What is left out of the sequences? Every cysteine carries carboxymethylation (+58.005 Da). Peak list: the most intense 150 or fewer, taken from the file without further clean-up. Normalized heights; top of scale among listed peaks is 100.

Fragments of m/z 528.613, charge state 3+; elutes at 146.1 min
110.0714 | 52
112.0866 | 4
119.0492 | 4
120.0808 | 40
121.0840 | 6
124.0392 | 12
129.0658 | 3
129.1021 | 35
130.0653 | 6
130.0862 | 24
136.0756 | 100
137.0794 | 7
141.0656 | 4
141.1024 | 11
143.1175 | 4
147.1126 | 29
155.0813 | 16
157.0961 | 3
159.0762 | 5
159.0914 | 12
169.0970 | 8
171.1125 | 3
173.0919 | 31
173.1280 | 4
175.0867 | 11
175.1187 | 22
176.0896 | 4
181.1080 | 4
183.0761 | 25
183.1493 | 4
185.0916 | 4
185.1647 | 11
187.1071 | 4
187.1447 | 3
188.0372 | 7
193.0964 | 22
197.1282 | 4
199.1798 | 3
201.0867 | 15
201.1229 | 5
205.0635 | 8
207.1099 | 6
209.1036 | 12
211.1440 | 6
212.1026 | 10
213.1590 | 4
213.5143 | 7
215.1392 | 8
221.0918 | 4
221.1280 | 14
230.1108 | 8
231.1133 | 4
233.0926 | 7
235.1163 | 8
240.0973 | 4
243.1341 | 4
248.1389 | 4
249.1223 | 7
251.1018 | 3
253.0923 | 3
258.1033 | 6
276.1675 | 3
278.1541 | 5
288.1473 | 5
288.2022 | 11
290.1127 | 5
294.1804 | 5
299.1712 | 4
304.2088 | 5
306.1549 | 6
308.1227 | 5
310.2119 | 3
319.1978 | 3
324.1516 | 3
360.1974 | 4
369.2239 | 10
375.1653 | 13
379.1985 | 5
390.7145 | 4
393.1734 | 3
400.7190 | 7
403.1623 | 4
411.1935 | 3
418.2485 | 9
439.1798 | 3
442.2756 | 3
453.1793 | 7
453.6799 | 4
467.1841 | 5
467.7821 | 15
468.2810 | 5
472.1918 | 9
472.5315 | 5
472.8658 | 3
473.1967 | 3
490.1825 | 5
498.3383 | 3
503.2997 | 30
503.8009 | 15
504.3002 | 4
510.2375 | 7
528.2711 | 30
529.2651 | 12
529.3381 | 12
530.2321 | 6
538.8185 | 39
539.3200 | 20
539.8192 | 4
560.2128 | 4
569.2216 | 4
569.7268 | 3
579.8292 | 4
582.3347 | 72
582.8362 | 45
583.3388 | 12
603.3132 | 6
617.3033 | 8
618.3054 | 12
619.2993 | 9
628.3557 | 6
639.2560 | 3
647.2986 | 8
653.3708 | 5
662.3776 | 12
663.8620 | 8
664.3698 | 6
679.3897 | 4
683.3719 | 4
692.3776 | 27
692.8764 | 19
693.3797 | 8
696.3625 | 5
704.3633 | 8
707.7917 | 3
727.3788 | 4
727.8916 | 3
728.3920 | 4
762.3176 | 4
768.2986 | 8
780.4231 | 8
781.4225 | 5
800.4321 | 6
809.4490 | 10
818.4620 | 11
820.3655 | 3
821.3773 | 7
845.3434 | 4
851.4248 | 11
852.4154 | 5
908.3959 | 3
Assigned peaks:
mz,ion
175.1187,y_1
369.2239,y_3
418.2485,y_8 2+
467.7821,y_9 2+
503.2997,y_10 2+
538.8185,y_11 2+
582.3347,y_12 2+
663.8620,y_13 2+
692.3776,y_14 2+
727.8916,y_15 2+
201.0867,b_2
662.3776,y_6-NH3
818.4620,y_8-NH3
683.3719,y_14-H2O 2+
183.0761,b_2-H2O
240.0973,b_3-H2O
403.1623,b_4-H2O
696.3625,b_15-H2O 2+
173.0919,a_2
230.1108,a_3
290.1127,internal-GYS-H2O
299.1712,internal-AAVG
308.1227,internal-GYS
393.1734,internal-YSAA
112.0866,Imm-R-NH3
136.0756,Imm-Y
137.0794,Imm-Y 13C
468.2810,y_9 2+ 13C
503.8009,y_10 2+ 13C
504.3002,y_10 2+ 13C2
539.3200,y_11 2+ 13C
539.8192,y_11 2+ 13C2
582.8362,y_12 2+ 13C
583.3388,y_12 2+ 13C2
664.3698,y_13 2+ 13C
692.8764,y_14 2+ 13C
693.3797,y_14 2+ 13C2
728.3920,y_15 2+ 13C
What it could be: {"EAGYSAAVGVGPRPPR": "secure"}
Mods: none; Formula: C69H110N22O21; Theoretical neutral mass: 1582.8216 Da; Stretches of unproven order: G9-R13

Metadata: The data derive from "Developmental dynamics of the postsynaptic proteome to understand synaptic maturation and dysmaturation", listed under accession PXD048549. Species listed for the study: Callithrix jacchus and Mus musculus. Recorded for this sample: health: normal; time: adult; extract: postsynaptic density fraction. Proteolysis was carried out with trypsin. Instrument = Q Exactive HF-X; fragmentation = HCD.